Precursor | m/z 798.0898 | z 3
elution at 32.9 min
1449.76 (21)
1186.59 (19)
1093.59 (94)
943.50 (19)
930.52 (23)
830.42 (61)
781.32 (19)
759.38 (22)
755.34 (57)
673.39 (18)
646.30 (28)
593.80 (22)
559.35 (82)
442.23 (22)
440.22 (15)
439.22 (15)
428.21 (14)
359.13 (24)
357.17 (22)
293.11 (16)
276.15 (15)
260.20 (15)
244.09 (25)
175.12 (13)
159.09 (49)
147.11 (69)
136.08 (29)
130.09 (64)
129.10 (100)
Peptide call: KSNGQMLAINEIYEKNPTTIK, probability 99%
Elemental formula: C104H174N28O34S | Calculated monoisotopic mass: 2391.2468 Da | Share of listed intensity explained: 77% | Backbone bonds with an ion: 11 of 20 | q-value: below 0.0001 | Measured neutral mass: 2391.248 Da | Order not fixed by the main ion series: K1-M6, N10-E11, E14-K15, P17-T19
Assignments: 147.11: y1+, 260.20: y2+, 559.35: y5+, 673.39: y6+, 930.52: y8+, 1093.59: y9+, 1449.76: y12+, 646.30: b6+, 759.38: b7+, 830.42: b8+, 943.50: b9+, 1186.59: b11+, 593.80: b11++, 129.10: y1-H2O+, 130.09: y1-NH3+, 244.09: NE internal, 293.11: YE internal, 357.17: INE internal, 428.21: AINE internal, 136.08: immonium Y

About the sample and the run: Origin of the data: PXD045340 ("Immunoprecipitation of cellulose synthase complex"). Material from Arabidopsis thaliana was analysed. 10-day-old seedlings homogenised in Co-IP buffer; 5 mg protein incubated with GFP-Trap A beads, washed, on-bead trypsin digestion with DTT reduction and iodoacetamide alkylation; LC-MS/MS on Q Exactive; Proteome Discoverer 2.4 search. Recorded for this sample: material: seedlings; genotype: expressing LTi6b-GFP; treatment: control bait LTi6b-GFP; time: 10 days old; extract: GFP-Trap immunoprecipitation, on-bead trypsin digest. The enzyme used for digestion was trypsin. These are HCD spectra acquired on Q Exactive.